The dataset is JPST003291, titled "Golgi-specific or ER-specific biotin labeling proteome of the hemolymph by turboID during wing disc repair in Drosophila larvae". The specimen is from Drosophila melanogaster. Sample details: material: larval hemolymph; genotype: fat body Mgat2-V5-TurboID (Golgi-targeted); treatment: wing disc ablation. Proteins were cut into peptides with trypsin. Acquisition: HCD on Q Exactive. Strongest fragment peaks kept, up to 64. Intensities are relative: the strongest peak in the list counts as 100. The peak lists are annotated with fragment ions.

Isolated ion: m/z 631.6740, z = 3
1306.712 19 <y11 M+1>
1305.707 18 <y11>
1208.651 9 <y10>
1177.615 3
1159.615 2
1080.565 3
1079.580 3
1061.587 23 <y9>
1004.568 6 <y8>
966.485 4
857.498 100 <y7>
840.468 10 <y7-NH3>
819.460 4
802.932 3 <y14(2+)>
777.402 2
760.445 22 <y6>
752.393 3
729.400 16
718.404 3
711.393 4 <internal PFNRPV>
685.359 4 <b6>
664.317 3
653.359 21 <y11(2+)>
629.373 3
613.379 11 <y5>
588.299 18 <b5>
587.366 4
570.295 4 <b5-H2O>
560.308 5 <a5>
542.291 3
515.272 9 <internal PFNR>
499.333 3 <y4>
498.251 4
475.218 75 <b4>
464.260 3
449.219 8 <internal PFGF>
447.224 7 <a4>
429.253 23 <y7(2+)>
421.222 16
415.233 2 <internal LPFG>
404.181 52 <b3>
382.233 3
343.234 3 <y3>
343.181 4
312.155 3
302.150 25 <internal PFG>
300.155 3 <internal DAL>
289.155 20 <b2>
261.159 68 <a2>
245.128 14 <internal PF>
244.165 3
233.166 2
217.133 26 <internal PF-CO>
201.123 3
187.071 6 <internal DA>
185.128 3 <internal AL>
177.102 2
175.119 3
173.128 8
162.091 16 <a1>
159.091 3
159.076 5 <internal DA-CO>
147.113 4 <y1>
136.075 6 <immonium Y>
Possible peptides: {"(+26)-YVDALPFGFPFNRPVK": 0.90}
Modifications: an acetaldehyde adduct on the N-terminus
Bond coverage: 13 of 15
Protein: Larval serum protein 2 (Lsp2, Q24388)
Protein's organism: Drosophila melanogaster